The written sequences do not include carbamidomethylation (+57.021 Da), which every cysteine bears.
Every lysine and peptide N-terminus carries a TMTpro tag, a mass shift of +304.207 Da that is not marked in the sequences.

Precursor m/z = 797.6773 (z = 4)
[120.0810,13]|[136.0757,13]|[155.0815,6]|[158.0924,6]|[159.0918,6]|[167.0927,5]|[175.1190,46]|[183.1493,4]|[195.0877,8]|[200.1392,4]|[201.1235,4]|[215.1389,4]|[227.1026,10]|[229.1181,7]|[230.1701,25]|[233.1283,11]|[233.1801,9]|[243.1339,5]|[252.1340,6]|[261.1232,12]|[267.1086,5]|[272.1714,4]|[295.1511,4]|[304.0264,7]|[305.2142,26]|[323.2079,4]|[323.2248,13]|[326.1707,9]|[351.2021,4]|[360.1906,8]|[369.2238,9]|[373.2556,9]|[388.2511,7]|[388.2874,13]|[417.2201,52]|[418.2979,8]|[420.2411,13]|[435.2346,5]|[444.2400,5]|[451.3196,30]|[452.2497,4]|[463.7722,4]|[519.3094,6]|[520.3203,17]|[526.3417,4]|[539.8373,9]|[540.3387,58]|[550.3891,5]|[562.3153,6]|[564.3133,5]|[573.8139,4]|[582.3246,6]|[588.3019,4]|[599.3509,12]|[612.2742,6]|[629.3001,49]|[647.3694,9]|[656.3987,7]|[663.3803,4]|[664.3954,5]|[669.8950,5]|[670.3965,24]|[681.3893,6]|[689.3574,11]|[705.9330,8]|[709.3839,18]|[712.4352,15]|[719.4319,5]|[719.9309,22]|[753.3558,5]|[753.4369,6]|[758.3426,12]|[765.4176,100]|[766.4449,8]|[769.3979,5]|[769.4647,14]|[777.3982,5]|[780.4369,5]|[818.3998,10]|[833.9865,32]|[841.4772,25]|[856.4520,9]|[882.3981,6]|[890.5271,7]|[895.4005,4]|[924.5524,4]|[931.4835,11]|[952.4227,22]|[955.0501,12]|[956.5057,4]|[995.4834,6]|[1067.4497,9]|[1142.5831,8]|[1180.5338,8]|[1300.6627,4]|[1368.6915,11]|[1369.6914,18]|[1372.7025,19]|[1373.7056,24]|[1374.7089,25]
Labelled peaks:
  540.3387 b4 2+
  417.2201 y4
  629.3001 y6
  175.1190 y1
  833.9865 b9 2+
  305.2142 cleaved tag
  670.3965 b6 2+
  719.9309 b7 2+
  952.4227 y9
  769.4647 b8 2+
  420.2411 b1
  136.0757 imm(Y)
  955.0501 b11 2+
  758.3426 y7
  1067.4497 y10
  647.3694 b3
  360.1906 PYV internal
  1180.5338 y11
  890.5271 b10 2+
  158.0924 y1-NH3
  519.3094 b2
  612.2742 y6-NH3
  588.3019 PYVVE internal
  895.4005 y8
Peptide call: DVQKPYVVELEVLDGHEPDGGQR
How sure: 0.99
Theoretical neutral mass: 3186.6806 Da
Precursor mass error: -0.2 ppm
Share of listed intensity explained: 38%
Observed mass: 3186.680 Da
Residues the ladder does not order: P5-Y6, P18-D19, G20-Q22
Looks chimeric with: M(ox)WDELPEVVR (2+, m/z 797.42): y3 373.2556, y5 599.3509, y6 712.4352, b3 753.3558, y7 841.4772, b4 882.3981, y8 956.5057, b5 995.4834, y9 1142.5831

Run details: The sample is from Rattus norvegicus. The protease here was trypsin. Instrument: Q Exactive HF; fragmentation: HCD.